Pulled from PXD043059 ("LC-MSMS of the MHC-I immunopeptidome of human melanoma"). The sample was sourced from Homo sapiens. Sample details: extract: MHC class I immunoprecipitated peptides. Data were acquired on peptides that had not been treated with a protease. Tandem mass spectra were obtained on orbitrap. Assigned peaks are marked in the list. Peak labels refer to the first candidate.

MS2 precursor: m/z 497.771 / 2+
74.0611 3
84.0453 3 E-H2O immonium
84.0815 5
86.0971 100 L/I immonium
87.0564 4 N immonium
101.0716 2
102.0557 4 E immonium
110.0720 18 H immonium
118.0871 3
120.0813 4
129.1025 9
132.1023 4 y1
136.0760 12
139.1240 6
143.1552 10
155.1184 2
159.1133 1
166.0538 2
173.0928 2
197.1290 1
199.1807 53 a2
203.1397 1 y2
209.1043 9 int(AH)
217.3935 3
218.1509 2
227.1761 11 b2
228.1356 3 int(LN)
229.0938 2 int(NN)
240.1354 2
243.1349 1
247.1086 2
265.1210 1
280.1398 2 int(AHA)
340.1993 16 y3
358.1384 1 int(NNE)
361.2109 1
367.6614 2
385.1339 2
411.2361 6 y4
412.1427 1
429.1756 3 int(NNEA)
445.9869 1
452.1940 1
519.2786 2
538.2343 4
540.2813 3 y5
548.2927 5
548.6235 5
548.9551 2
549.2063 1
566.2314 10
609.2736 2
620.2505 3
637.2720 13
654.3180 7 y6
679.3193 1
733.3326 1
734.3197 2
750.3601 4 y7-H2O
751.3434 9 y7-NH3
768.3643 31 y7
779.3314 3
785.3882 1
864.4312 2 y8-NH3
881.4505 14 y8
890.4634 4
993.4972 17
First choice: LLNNEAHAI 99%
PTMs: none
Molecular formula: C43H71N13O14
Calculated monoisotopic mass: 993.5243 Da
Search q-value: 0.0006
Organism: Homo sapiens
Precursor neutral mass: 993.527 Da